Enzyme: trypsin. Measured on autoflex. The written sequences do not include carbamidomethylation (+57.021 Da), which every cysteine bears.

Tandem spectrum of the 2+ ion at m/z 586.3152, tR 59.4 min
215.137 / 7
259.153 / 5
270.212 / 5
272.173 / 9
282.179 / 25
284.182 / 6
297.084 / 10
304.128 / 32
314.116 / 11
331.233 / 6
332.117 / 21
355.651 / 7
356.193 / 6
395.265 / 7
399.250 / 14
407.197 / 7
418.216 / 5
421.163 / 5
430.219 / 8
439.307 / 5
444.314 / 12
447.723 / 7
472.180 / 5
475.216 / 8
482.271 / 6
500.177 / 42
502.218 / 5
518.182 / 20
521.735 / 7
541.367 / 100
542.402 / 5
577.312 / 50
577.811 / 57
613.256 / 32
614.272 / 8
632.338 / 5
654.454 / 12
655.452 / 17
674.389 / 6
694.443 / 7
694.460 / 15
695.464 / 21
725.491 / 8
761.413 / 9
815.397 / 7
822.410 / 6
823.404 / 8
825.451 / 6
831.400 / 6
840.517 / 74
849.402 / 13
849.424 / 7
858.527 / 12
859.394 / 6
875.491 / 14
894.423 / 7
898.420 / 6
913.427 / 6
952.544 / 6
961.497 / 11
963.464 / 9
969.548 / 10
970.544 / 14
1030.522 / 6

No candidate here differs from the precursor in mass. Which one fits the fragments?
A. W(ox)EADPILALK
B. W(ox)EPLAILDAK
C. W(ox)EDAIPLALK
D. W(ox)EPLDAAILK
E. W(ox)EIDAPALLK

C; W(ox)EDAIPLALK.

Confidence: 90%
Fragment annotation: 282.18: internal AIP | 304.13: a2+ | 314.12: b2-H2O+ | 331.23: y3+ | 332.12: b2+ | 395.27: internal AIPL | 444.31: y4+ | 500.18: b4-H2O+ | 518.18: b4+ | 541.37: y5+ | 577.31: precursor-H2O++ | 577.81: precursor-NH3++ | 613.26: b5-H2O+ | 654.45: y6+ | 725.49: y7+ | 823.40: b7-H2O+ | 840.52: y8+ | 894.42: b8-H2O+ | 952.54: y9-NH3+ | 969.55: y9+